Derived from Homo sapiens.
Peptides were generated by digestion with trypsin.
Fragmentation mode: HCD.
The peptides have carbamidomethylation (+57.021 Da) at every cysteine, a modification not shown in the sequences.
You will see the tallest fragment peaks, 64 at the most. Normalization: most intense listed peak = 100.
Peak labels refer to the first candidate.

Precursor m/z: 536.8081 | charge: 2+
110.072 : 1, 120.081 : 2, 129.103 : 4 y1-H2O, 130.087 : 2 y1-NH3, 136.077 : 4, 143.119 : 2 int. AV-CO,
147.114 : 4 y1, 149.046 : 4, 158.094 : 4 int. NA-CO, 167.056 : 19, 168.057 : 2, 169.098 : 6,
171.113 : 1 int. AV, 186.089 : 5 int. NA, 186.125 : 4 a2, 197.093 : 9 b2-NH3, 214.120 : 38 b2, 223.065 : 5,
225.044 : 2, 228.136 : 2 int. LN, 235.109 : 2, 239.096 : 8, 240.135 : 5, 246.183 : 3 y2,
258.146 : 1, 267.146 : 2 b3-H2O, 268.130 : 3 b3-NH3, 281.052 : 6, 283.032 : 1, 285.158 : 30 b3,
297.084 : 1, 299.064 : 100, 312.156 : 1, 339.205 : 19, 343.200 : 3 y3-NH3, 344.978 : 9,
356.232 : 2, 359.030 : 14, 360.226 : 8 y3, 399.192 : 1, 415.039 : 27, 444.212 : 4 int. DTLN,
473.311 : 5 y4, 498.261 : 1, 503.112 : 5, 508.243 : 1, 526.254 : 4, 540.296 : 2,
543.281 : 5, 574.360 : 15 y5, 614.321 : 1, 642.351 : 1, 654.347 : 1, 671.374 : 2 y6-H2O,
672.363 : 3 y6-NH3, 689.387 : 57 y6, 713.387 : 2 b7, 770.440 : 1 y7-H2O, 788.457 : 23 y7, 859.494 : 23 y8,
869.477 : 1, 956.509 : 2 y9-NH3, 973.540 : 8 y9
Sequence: VNAVDTLNVK, 99%
Elemental formula: C46H81N13O16
Calculated mass: 1071.5924 Da
Mass error: +8.6 ppm